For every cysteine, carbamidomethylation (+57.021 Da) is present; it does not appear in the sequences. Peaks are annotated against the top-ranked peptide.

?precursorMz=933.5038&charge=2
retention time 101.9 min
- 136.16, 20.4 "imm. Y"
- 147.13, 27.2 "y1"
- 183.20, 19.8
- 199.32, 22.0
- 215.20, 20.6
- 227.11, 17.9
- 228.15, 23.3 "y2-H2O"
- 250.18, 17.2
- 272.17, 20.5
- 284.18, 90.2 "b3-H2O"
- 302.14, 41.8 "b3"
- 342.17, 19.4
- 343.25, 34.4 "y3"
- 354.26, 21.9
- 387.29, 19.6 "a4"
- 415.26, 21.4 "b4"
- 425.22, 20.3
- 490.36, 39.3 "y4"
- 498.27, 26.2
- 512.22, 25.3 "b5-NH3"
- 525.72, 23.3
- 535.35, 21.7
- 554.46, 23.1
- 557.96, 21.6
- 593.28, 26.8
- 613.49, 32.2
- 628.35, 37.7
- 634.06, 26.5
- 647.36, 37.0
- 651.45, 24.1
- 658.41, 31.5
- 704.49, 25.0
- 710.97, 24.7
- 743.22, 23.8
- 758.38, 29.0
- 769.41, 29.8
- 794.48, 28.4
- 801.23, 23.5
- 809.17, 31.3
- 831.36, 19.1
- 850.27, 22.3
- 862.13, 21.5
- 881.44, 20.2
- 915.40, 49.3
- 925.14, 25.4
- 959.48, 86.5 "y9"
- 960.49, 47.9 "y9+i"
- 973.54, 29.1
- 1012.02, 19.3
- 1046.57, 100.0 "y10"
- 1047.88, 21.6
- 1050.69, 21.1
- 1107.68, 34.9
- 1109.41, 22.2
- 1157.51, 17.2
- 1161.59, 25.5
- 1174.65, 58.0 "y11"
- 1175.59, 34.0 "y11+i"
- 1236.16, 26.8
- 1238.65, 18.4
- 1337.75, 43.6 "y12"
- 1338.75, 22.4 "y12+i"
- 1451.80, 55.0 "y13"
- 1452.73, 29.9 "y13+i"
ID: STILNYQSPTTGLFPVK
Confidence: very strong
Mods: none
Molecular formula: C86H136N20O26
Mass error: -0.2 ppm
Taxon: Danio rerio
Measured neutral mass: 1864.993 Da

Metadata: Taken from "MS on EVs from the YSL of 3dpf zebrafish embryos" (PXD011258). organism=Danio rerio. Experimental condition: material: extracellular vesicles. Peptides were generated by digestion with trypsin. Measured on LTQ Orbitrap (HCD). MS2 resolution: low (0.5 m/z tolerance).